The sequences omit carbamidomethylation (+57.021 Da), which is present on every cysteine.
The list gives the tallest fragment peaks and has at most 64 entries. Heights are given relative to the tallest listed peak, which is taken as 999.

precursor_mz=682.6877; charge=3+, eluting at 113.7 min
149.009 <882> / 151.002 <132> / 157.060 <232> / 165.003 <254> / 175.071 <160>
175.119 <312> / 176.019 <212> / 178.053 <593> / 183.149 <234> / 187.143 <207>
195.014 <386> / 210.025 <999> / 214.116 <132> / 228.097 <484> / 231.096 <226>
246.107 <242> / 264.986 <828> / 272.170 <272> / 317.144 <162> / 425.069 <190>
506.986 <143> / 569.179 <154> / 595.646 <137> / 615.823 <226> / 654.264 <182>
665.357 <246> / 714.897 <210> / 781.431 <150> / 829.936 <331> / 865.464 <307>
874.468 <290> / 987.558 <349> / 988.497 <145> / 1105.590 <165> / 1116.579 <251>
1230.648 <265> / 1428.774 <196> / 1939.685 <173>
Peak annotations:
mz,ion
175.119,y1
874.468,y7
987.558,y8
1230.648,y10
615.823,y10^2+
665.357,y11^2+
1428.774,y12
714.897,y12^2+
829.936,y14^2+
865.464,y15^2+
175.071,b2
246.107,b3
317.144,b4
157.060,b2-18
228.097,b3-18
214.116,internal-AAA
Sequences that fit:
1. SSAAATEVVNELNTDLKQR (0.99)
Modifications: none
Mass error: +1.2 ppm
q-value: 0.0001
From protein: Uncharacterized protein (ECC02_007521, A0A7J6XZB3)
Protein positions: 105-123
Organism: Trypanosoma cruzi
Observed mass: 2045.041 Da

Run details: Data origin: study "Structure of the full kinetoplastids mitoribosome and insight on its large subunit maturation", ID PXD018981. The study covers Leishmania tarentolae and Trypanosoma cruzi cruzi. Proteins were digested with trypsin. Measured on Q Exactive.